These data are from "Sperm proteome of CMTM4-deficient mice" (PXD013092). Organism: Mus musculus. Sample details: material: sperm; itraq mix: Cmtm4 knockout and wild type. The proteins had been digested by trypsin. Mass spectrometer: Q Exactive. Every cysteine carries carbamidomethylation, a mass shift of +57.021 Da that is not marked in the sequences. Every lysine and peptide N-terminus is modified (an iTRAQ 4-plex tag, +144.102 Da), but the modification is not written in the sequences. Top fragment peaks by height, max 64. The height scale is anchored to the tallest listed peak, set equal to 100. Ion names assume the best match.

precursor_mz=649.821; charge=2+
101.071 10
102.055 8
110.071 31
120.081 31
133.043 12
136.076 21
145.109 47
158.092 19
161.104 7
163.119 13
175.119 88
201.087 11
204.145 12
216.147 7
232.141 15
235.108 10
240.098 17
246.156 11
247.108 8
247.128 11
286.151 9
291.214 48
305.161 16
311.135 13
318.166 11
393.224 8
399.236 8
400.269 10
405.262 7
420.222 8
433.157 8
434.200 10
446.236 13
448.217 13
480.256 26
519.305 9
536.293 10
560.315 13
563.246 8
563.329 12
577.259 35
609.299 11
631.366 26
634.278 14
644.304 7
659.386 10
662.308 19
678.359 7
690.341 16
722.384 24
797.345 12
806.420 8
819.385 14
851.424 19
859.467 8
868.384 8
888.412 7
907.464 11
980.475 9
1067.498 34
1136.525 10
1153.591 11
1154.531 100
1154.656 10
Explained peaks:
175.119: y1
145.109: cleaved tag
577.259: b4
1067.498: y9
120.081: imm(F)
480.256: y4
722.384: y6
158.092: y1-NH3
851.424: y7
690.341: b5
305.161: y2-NH3
232.141: b1
819.385: b6
448.217: b3
204.145: a1
609.299: y5
980.475: y8
393.224: y3
420.222: a3
102.055: imm(E)
888.412: b7-H2O
Best candidate: SSEEIESAFR
Probability correct: 0.99
Other contenders: none in contention
Modified residues: only the fixed ones; Calculated mass: 1297.6272 Da; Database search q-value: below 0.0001; From protein: Spectrin alpha chain, non-erythrocytic 1 (Sptan1, P16546); Position in protein: 2405-2414; Protein's organism: Mus musculus; Observed mass: 1297.627 Da; Residues whose order the peaks leave open: A8-F9